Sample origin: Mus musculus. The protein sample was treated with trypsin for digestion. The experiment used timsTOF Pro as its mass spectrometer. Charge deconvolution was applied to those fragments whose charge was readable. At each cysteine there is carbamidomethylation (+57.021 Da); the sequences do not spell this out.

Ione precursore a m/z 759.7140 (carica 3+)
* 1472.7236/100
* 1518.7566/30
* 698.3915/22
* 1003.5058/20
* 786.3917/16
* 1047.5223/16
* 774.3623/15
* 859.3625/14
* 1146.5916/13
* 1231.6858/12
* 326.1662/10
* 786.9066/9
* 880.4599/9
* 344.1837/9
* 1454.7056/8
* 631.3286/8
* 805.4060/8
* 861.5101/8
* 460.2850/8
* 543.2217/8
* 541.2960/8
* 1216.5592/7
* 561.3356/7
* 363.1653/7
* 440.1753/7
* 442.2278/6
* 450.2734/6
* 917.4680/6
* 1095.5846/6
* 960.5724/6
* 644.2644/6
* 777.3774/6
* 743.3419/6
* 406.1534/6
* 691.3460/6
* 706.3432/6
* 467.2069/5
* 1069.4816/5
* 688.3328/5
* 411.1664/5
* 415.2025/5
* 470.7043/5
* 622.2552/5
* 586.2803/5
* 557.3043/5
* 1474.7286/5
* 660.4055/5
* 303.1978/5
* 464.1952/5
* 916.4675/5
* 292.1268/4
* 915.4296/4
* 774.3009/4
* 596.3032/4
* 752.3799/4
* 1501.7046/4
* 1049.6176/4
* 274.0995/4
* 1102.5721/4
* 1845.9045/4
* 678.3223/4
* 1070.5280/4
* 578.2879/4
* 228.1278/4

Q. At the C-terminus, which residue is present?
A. R = arginine.

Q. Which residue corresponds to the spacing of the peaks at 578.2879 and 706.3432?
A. Subtraction gives 128.0553, which matches the residue mass of glutamine (Q) (128.0586).

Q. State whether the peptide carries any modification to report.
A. No, nothing to report.

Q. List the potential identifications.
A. LTEAYQVPDASVSSMHTALTR (prob. 99%)

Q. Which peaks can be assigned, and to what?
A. 1472.72: y14, 698.39: y6, 1003.51: y9, 786.39: y15(2+), 326.17: b3-18, 344.18: b3, 1454.71: y14-18, 805.41: b7, 460.29: y4, 561.34: y5, 363.17: internal-AYQ, 777.38: y15-18(2+), 706.34: b6, 688.33: y13(2+), 916.47: y8, 292.13: internal-YQ, 1102.57: y10, 1845.90: y17-17, 1070.53: b10-18, 578.29: b5